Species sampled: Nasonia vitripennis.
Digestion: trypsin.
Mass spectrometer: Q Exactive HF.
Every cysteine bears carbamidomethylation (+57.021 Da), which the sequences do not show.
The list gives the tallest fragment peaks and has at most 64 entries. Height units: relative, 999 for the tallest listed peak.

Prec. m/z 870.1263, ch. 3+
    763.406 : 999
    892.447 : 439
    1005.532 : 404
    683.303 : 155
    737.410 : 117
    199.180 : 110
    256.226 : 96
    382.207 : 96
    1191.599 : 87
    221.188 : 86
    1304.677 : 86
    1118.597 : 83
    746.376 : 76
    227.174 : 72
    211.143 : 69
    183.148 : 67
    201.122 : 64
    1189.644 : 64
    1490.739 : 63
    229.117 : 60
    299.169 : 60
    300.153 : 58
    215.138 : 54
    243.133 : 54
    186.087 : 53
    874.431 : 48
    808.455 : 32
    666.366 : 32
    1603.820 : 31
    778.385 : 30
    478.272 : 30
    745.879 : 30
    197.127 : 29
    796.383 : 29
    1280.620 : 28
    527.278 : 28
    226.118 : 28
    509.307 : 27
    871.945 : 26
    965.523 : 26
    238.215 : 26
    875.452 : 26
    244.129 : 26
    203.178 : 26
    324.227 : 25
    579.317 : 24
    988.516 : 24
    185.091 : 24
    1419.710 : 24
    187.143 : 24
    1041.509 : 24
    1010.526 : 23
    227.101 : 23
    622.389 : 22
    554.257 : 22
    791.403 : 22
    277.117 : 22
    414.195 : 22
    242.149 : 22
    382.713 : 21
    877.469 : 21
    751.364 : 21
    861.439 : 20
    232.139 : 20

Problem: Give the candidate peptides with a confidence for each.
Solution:
* DKYFEPILGQLDALLEPSTFVGR (secure, 98%)

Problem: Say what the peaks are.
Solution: 183.148 int. PI-CO; 185.091 int. PS; 186.087 int. GQ; 199.180 int. IL-CO; 201.122 int. LD-CO; 211.143 int. PI; 215.138 int. LE-CO; 226.118 b2-H2O; 227.101 b2-NH3; 227.174 int. IL; 229.117 int. LD; 232.139 y2; 242.149 int. QL; 243.133 int. LE; 244.129 b2; 277.117 int. FE; 299.169 int. LGQ; 300.153 int. LDA; 324.227 int. PIL; 382.207 y7^2; 414.195 int. GQLD; 478.272 y4; 509.307 int. PILGQ; 554.257 b4; 579.317 y5; 622.389 int. PILGQL; 666.366 y6; 683.303 b5; 745.879 b13^2; 746.376 y7-NH3; 763.406 y7; 874.431 y8-H2O; 892.447 y8; 988.516 b8-H2O; 1005.532 y9; 1118.597 y10; 1189.644 y11; 1191.599 b10; 1304.677 b11; 1419.710 b12; 1490.739 b13; 1603.820 b14